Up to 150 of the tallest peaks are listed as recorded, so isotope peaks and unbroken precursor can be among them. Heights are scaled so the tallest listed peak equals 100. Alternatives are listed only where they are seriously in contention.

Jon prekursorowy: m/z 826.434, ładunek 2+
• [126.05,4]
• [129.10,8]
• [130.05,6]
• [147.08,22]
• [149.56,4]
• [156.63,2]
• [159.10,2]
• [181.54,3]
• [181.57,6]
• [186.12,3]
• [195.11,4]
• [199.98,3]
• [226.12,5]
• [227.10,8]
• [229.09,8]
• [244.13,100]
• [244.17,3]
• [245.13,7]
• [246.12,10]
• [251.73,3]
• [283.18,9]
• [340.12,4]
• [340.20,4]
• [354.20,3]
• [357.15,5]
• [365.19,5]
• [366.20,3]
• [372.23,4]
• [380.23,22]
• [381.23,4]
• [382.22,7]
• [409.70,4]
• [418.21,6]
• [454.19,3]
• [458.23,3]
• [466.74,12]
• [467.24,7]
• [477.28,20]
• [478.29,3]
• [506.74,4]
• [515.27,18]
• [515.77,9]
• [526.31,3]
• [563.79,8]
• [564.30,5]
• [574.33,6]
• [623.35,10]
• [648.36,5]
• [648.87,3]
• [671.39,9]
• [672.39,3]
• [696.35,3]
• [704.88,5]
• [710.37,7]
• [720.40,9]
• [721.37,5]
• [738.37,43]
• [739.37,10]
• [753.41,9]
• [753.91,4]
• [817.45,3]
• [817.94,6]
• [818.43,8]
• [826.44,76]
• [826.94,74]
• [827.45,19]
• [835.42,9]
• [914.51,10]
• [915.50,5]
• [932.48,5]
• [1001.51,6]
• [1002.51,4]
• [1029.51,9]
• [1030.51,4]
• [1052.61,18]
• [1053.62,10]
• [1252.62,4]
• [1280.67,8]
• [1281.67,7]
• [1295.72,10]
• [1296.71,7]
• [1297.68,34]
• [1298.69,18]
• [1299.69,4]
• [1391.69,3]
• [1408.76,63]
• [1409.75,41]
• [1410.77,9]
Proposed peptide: GGNQPQRPPPPPGKPQ
Conf.: confident, 99%
Theoretical neutral mass: 1650.8590 Da
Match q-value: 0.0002
Protein's organism: Homo sapiens
Peaks accounted for: y1 at 147.08 | y2 at 244.13 | y3 at 372.23 | y5 at 526.31 | y6 at 623.35 | y7 at 720.40 | y8 at 817.45 | y9 at 914.51 | y12 at 1295.72 | y12^2+ at 648.36 | b3 at 229.09 | b4 at 357.15 | b7 at 738.37 | b8 at 835.42 | b8^2+ at 418.21 | b9 at 932.48 | b9^2+ at 466.74 | b10 at 1029.51 | b10^2+ at 515.27 | b11^2+ at 563.79 | b13 at 1280.67 | b14 at 1408.76 | b14^2+ at 704.88 | b15^2+ at 753.41 | y1-NH3 at 130.05 | y2-NH3 at 227.10 | b8-NH3^2+ at 409.70 | b9-NH3^2+ at 458.23 | b10-NH3^2+ at 506.74 | b14-NH3 at 1391.69 | a7 at 710.37 | prec^2+ at 826.44 | internal-GK at 186.12 | internal-PP at 195.11 | internal-PGK at 283.18 | internal-PPGK at 380.23 | internal-PQR at 382.22 | internal-PPPGK at 477.28 | internal-PPPPGK at 574.33 | y2 isotope at 245.13 | b9^2+ isotope at 467.24 | b10^2+ isotope at 515.77 | b11^2+ isotope at 564.30 | b15^2+ isotope at 753.91 | prec^2+ isotope at 826.94 | b10 isotope at 1030.51 | b13 isotope at 1281.67

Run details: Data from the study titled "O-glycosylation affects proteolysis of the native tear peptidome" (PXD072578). Taxonomy: Homo sapiens. Endogenous (native) tear fluid peptides were profiled to characterise circulating O-glycopeptides and how O-glycan proximity affects proteolytic cleavage. Tear fluid from two individual donors and one pooled sample was analysed label-free without enzymatic digestion. The sample: material: tear fluid; extract: endogenous peptides (10 kDa filtrate). The peptides were measured without protease digestion. Instrument and fragmentation method: Orbitrap Eclipse, HCD.